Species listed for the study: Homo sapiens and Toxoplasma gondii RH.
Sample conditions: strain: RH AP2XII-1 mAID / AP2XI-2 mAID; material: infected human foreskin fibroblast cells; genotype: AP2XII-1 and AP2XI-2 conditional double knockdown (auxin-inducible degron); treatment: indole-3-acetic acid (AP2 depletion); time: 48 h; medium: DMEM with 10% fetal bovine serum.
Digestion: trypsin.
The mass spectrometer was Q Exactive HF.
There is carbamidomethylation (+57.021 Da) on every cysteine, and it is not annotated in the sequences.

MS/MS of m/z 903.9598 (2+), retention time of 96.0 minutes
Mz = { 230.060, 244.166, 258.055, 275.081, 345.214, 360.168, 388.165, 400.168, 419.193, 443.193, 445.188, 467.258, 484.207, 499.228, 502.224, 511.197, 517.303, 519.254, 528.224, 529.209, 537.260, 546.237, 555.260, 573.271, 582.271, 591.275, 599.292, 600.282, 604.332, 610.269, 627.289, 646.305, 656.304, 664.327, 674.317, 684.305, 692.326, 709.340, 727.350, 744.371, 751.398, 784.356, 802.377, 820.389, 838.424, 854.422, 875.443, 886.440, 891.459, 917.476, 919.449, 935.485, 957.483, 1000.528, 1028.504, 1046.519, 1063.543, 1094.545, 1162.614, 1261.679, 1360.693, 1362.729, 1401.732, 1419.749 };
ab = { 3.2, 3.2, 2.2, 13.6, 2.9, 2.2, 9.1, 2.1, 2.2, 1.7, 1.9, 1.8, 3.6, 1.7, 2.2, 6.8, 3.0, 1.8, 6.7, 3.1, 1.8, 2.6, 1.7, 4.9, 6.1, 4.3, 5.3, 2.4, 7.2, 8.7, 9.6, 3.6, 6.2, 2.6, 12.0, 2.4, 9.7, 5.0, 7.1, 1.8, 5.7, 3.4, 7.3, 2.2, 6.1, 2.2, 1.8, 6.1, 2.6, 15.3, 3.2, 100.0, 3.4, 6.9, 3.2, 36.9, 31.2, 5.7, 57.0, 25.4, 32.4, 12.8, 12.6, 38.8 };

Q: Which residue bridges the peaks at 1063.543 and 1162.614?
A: With a residue mass of 99.068, valine (V) matches the gap of 99.071.

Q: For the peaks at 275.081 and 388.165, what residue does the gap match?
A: For a gap of 113.084, the match is leucine or isoleucine (L/I), with residue mass 113.084.

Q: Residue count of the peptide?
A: Residue count: 17.

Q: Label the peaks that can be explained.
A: 244.166 -> y2, 258.055 -> b2-NH3, 275.081 -> b2, 345.214 -> y3, 360.168 -> a3, 388.165 -> b3, 419.193 -> internal PSFS, 445.188 -> b4, 517.303 -> y5, 528.224 -> b5-H2O, 529.209 -> b5-NH3, 546.237 -> b5, 591.275 -> internal PSFSTA, 604.332 -> y6, 627.289 -> b6-H2O, 727.350 -> b7-NH3, 744.371 -> b7, 751.398 -> y7, 838.424 -> y8, 854.422 -> b8-H2O, 917.476 -> y9-H2O, 935.485 -> y9, 1046.519 -> y10-NH3, 1063.543 -> y10, 1162.614 -> y11, 1261.679 -> y12, 1362.729 -> y13, 1401.732 -> y14-H2O, 1419.749 -> y14

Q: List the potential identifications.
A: CNLGTVVQPSFSTATPK
ID confidence: very high

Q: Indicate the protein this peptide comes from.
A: SAG-related sequence SRS59K (BN1205_000377, V4Z2X6, Toxoplasma gondii), residues 460 to 476; it is shared, with other genes numbering 2.

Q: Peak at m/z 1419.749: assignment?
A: For m/z 1419.749, the assignment is y14: the last 14 residues (GTVVQPSFSTATPK), charge 1+.

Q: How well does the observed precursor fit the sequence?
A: The error is +3.8 ppm relative to the theoretical m/z of 903.9564.

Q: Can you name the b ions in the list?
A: b2, b3, b4, b5 and b7.